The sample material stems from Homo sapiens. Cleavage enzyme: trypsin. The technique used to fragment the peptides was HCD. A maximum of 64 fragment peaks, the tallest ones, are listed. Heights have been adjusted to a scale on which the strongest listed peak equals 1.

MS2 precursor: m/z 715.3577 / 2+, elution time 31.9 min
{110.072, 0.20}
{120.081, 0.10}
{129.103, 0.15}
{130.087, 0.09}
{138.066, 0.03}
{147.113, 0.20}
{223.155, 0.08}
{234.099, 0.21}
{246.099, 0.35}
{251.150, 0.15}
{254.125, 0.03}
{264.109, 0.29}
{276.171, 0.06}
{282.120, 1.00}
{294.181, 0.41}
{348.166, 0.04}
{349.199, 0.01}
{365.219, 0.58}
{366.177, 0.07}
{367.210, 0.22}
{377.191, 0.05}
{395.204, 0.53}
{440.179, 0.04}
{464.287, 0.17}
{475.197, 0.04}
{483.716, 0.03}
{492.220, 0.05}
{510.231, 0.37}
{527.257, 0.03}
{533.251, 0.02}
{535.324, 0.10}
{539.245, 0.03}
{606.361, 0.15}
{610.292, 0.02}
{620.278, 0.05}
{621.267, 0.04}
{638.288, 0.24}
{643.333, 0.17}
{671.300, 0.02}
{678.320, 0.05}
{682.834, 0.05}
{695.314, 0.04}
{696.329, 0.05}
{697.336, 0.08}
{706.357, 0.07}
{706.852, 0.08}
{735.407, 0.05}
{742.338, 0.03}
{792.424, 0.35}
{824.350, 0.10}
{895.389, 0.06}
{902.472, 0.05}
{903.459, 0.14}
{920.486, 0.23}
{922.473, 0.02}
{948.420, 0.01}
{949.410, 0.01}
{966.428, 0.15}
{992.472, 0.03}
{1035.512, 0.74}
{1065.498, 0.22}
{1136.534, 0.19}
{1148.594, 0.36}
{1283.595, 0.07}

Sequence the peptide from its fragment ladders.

The precursor, m/z 715.3577 with charge state 2+, has neutral mass 1428.701 Da.

y series, reading in from the C-terminus, initial value water plus a proton (19.018):
y1 147.113: +128.095 = K
y2 294.181: +147.068 = F
y3 365.219: +71.038 = A
y4 464.287: +99.068 = V
y5 535.324: +71.037 = A
y6 606.361: +71.037 = A
y7 735.407: +129.046 = E
y8 792.424: +57.017 = G
y9 920.486: +128.062 = Q
y10 1035.512: +115.026 = D
y11 1148.594: +113.082 = L/I
End of the y ladder to MH+: 281.11 = an unresolved gap

For the b series, read from the N-terminus and start from a proton (1.007):
b(n) 282.120: +281.113 = an unresolved gap
b(n) 395.204: +113.084 = L/I
b(n) 510.231: +115.027 = D
b(n) 638.288: +128.057 = Q
b(n) 695.314: +57.026 = G
b(n) 824.350: +129.036 = E
b(n) 895.389: +71.039 = A
b(n) 966.428: +71.039 = A
b(n) 1065.498: +99.070 = V
b(n) 1136.534: +71.036 = A
b(n) 1283.595: +147.061 = F
Last b -> MH+ - H2O (whole peptide): 128.10 = K

Reading, N- to C-terminus: (281.113 Da)LDQGEAAVAFK (unresolved stretches are given as masses). Each L may be isoleucine.

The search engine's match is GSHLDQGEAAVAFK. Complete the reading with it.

- GSH: calculated 281.112, observed 281.113
Its calculated mass is 1428.700 Da, and the precursor gives 1428.701.

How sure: 99%
Ion assignments: imm H 110.07 | imm F 120.08 | y1-H2O 129.10 | y1-NH3 130.09 | y1 147.11 | internal HL-CO 223.16 | internal HL 251.15 | a3 254.13 | b3-H2O 264.11 | y2-H2O 276.17 | b3 282.12 | y2 294.18 | y3 365.22 | internal HLD 366.18 | a4 367.21 | b4-H2O 377.19 | b4 395.20 | y4 464.29 | b10 2+ 483.72 | b5-H2O 492.22 | b5 510.23 | b11 2+ 533.25 | y5 535.32 | y6 606.36 | a6 610.29 | b6-H2O 620.28 | b6-NH3 621.27 | b6 638.29 | y12 2+ 643.33 | b7 695.31 | p-H2O 2+ 706.36 | y7 735.41 | y8 792.42 | b8 824.35 | b9 895.39 | y9-H2O 902.47 | y9-NH3 903.46 | y9 920.49 | b10-H2O 948.42 | b10-NH3 949.41 | b10 966.43 | y10 1035.51 | b11 1065.50 | b12 1136.53 | y11 1148.59 | b13 1283.60